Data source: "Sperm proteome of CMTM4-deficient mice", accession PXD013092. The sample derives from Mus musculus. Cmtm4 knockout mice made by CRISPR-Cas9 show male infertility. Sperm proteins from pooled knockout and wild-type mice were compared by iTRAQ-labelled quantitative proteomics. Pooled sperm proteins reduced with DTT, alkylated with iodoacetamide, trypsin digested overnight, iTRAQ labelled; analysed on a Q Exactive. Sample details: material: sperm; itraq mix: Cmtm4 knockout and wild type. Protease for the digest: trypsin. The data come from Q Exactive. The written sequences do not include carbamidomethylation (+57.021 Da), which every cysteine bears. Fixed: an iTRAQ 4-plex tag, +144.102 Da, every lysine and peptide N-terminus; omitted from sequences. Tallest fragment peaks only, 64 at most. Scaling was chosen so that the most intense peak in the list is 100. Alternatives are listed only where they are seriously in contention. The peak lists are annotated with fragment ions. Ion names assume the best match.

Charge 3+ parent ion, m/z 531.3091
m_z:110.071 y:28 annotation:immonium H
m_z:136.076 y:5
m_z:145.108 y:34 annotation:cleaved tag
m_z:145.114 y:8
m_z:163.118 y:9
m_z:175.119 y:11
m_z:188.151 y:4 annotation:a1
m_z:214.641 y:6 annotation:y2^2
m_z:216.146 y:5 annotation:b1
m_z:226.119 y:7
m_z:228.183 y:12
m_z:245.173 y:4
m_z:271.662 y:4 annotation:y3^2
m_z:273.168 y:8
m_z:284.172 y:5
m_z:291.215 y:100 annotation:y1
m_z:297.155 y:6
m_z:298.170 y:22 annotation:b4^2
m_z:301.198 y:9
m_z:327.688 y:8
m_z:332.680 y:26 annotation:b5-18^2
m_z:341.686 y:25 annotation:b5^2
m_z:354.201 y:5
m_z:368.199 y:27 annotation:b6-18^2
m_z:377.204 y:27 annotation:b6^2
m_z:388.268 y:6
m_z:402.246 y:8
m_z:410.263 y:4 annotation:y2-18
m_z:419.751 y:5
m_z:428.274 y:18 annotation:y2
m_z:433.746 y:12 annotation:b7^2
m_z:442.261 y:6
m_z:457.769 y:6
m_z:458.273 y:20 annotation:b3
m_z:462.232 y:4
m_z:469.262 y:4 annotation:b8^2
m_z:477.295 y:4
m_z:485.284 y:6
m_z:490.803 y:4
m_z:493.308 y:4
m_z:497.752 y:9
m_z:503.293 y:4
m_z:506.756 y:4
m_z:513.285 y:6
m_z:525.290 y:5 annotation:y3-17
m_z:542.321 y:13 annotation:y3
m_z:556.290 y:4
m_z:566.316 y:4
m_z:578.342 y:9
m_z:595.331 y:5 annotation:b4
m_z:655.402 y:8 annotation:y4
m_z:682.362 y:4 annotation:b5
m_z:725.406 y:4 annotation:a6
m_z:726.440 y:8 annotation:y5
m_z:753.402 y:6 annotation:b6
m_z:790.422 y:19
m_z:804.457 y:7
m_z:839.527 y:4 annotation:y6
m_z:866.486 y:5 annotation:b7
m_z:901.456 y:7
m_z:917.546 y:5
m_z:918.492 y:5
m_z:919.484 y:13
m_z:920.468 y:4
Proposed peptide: ALEHSALAINHK, probability 0.99
Mods: only the fixed ones | Molecular formula: C65[13C]6H118N20[15N]2O19 | Monoisotopic mass: 1590.9086 Da | Matched intensity: 63% | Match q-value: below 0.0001 | Order not shown by the fragments: L2-E3